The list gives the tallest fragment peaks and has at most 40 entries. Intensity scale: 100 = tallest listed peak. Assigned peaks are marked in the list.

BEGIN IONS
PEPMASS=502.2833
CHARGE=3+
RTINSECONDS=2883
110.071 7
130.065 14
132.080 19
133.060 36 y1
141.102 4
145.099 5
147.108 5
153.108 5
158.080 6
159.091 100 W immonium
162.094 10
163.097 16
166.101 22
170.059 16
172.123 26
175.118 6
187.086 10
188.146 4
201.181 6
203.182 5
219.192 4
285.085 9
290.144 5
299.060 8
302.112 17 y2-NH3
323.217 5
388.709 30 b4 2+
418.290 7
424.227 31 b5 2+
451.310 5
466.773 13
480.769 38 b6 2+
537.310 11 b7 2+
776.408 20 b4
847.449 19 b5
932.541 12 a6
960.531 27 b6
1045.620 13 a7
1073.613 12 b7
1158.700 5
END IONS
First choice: (itraq8)-RAEDALLLWN
Conf.: 98%
Formula: C61[13C]7H109N18[15N]O19
Calculated mass: 1503.8352 Da
Bonds covered: 5 of 9
Peptide ends: one end was not made by the enzyme
Residues whose order the peaks leave open: R1-D4, L8-W9

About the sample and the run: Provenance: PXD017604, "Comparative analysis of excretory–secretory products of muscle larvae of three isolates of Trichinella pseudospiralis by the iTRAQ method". Sample from Trichinella pseudospiralis. Excretory-secretory products of muscle larvae from three geographic isolates of Trichinella pseudospiralis (Russia, USA, Australia) were compared by iTRAQ-based quantitative proteomics. Each isolate was labelled with two iTRAQ channels, and all six were pooled, so every run holds all isolates. Experimental condition: material: excretory-secretory products of muscle larvae; time: muscle larva stage; isolates mixed: USA, Australia, Russia (2 channels each). Protease: trypsin. Tandem mass spectra were obtained on Q Exactive.